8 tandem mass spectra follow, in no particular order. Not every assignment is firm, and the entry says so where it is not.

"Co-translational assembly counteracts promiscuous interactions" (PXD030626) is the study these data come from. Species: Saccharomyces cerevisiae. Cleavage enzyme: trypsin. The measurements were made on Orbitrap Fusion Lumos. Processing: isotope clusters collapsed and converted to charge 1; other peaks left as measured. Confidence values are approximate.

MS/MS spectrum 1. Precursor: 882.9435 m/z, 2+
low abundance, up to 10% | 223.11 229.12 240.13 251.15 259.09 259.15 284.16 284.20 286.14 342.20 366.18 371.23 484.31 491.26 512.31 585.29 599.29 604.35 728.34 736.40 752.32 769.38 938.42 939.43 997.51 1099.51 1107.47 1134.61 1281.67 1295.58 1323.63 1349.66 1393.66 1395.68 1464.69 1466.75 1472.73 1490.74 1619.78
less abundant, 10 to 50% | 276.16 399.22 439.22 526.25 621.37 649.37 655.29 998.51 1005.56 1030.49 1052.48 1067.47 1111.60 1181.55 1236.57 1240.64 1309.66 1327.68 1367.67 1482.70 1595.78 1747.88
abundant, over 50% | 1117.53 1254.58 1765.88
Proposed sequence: GLIDLHSFNLESYEK
Chance of being right: 99%
Next best: none
Elemental formula: C80H121N19O26 | Precursor mass error: -0.3 ppm
Peaks accounted for: 276.16 y(2) +EK | 439.22 y(3) +Y | 526.25 y(4) +S | 655.29 y(5) +E | 284.20 b(3) +GLI | 399.22 b(4) +D | 512.31 b(5) +L | 649.37 b(6) +H | 736.40 b(7) +S | 997.51 b(9) +FN | 371.23 a(4) | 484.31 a(5) | 621.37 a(6) | 342.20 int LID | 366.18 int DLH

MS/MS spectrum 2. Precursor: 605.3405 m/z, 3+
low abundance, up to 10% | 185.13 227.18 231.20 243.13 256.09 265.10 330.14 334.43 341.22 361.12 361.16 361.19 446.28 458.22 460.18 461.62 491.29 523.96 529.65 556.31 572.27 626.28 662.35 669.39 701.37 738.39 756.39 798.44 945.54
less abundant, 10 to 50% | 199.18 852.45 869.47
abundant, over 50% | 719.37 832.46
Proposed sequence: IINSQLEAILGSEWIK
Chance of being right: 99%
Next best: none
Elemental formula: C83H136N20O25 | Precursor mass error: +0.6 ppm
Peaks accounted for: 446.28 y(3) +WIK | 662.35 y(5) +SE | 719.37 y(6) +G | 832.46 y(7) +L | 945.54 y(8) +I | 227.18 b(2) +II | 341.22 b(3) +N | 556.31 b(5) +SQ | 669.39 b(6) +L | 798.44 b(7) +E | 869.47 b(8) +A | 701.37 y(6)-H2O | 852.45 b(8)-NH3 | 199.18 a(2) | 185.13 int AI | 243.13 int LE | 330.14 int NSQ | 458.22 int SQLE | 460.18 int GSEW

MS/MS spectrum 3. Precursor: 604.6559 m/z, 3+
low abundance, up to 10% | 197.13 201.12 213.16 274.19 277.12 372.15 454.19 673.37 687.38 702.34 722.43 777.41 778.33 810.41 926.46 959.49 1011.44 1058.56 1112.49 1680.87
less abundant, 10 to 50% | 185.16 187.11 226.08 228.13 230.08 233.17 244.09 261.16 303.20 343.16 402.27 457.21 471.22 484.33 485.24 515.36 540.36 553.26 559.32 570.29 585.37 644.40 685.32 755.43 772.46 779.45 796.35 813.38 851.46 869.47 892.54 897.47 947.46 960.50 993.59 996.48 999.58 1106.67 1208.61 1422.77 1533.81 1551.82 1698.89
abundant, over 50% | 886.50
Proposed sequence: VQDNLDQLNQELVGVK
Chance of being right: 99%
Next best: none
Elemental formula: C77H130N22O28 | Precursor mass error: +1.9 ppm
Peaks accounted for: 303.20 y(3) +GVK | 402.27 y(4) +V | 515.36 y(5) +L | 644.40 y(6) +E | 772.46 y(7) +Q | 886.50 y(8) +N | 999.58 y(9) +L | 228.13 b(2) +VQ | 343.16 b(3) +D | 457.21 b(4) +N | 570.29 b(5) +L | 685.32 b(6) +D | 813.38 b(7) +Q | 926.46 b(8) +L | 755.43 y(7)-NH3 | 869.47 y(8)-NH3 | 553.26 b(5)-NH3 | 796.35 b(7)-NH3 | 185.16 int LV-CO | 213.16 int LV | 230.08 int DN | 244.09 int QD | 372.15 int NQE | 471.22 int QDNL | 485.24 int LNQE

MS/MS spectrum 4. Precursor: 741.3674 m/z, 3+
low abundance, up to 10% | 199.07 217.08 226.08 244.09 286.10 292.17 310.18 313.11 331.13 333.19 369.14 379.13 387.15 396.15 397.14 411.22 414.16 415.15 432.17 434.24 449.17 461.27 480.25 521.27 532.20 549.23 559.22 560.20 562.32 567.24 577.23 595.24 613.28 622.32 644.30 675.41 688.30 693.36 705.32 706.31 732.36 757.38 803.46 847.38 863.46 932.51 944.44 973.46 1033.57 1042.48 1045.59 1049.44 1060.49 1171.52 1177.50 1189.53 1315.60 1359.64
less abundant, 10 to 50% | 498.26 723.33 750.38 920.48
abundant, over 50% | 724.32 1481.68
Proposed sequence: KTDANNISESEIGIGATSTWK
Chance of being right: 99%
Next best: none
Elemental formula: C94H152N26O36 | Precursor mass error: -2.6 ppm
Peaks accounted for: 333.19 y(2) +WK | 434.24 y(3) +T | 521.27 y(4) +S | 622.32 y(5) +T | 693.36 y(6) +A | 750.38 y(7) +G | 863.46 y(8) +I | 920.48 y(9) +G | 1033.57 y(10) +I | 644.30 b(6) | 757.38 b(7) +I | 973.46 b(9) +SE | 1060.49 b(10) +S | 1189.53 b(11) +E | 1359.64 b(13) +IG | 732.36 y(7)-H2O | 1042.48 b(10)-H2O | 1171.52 b(11)-H2O

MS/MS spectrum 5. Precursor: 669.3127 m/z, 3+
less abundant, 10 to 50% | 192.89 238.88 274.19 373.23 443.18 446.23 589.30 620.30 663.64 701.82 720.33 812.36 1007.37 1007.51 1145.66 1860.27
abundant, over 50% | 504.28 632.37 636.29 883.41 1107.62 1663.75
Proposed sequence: VDKDEQDNSDDLKTEVR
Chance of being right: 90%
Next best: none
Elemental formula: C80H132N24O36 | Precursor mass error: -3.7 ppm
Peaks accounted for: 274.19 y(2) +VR | 504.28 y(4) +TE | 632.37 y(5) +K | 373.23 y(6)²⁺ +L | 1663.75 y(14) | 636.29 y(16)³⁺ +DK | 701.82 y(12)-NH3²⁺ | 663.64 precursor-NH3³⁺

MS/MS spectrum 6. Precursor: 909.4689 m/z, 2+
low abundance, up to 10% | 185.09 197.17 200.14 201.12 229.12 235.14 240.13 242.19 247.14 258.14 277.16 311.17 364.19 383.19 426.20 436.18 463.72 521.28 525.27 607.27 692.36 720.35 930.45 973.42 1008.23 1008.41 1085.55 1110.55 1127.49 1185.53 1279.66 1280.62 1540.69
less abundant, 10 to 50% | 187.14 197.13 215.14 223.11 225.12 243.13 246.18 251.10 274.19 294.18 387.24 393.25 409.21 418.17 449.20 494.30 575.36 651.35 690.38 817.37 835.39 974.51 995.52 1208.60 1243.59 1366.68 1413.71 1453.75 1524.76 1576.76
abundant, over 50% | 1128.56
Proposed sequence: KLYGLDPTGTSYIDFK
Chance of being right: 90%
Next best: none
Elemental formula: C85H128N18O26 | Precursor mass error: -0.8 ppm
Peaks accounted for: 294.18 y(2) +FK | 409.21 y(3) +D | 930.45 y(8) | 1128.56 y(10) +PT | 1243.59 y(11) +D | 1413.71 y(13) +GL | 1576.76 y(14) +Y | 242.19 b(2) +KL | 575.36 b(5) +YGL | 690.38 b(6) +D | 1524.76 b(14) | 277.16 y(2)-NH3 | 1110.55 y(10)-H2O | 387.24 b(3)-H2O | 364.19 int SYI | 383.19 int GLDP | 449.20 int YGLD | 607.27 int PTGTSY

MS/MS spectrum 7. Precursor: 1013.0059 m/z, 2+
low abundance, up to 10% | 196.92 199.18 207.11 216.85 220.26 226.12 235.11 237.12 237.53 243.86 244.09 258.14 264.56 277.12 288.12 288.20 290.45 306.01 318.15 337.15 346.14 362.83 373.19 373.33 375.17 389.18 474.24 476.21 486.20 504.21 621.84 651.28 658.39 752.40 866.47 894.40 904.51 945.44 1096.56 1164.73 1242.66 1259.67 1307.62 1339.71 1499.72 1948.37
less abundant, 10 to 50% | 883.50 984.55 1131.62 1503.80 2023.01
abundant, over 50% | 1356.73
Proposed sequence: SFTGEFPQFTPQEQLIR
Chance of being right: 99%
Next best: none
Elemental formula: C93H137N23O28 | Precursor mass error: -1.5 ppm
Peaks accounted for: 288.20 y(2) +IR | 658.39 y(5) +EQL | 883.50 y(7) +PQ | 984.55 y(8) +T | 1131.62 y(9) +F | 1259.67 y(10) +Q | 1356.73 y(11) +P | 1503.80 y(12) +F | 752.40 y(12)²⁺ | 235.11 b(2) +SF | 894.40 b(8) | 866.47 y(7)-NH3 | 1242.66 y(10)-NH3 | 1339.71 y(11)-NH3 | 318.15 b(3)-H2O | 375.17 b(4)-H2O | 504.21 b(5)-H2O | 651.28 b(6)-H2O | 207.11 a(2) | 226.12 int PQ | 277.12 int EF | 288.12 int TGE | 373.19 int FPQ | 474.24 int PQFT

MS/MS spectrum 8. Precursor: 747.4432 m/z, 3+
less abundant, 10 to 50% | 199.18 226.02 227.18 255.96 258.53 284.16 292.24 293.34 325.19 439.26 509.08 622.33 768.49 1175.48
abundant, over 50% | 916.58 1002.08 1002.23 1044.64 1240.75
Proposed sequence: ILETIPSVFPVQTISELLLK
Chance of being right: 60%
Next best: another sequence or form (40%)
Peaks accounted for: 916.58 y(8) | 1044.64 y(9) +Q | 1240.75 y(11) +PV | 227.18 b(2) +IL | 439.26 b(4)-H2O | 199.18 a(2) | 284.16 int PSV | 325.19 int PVQ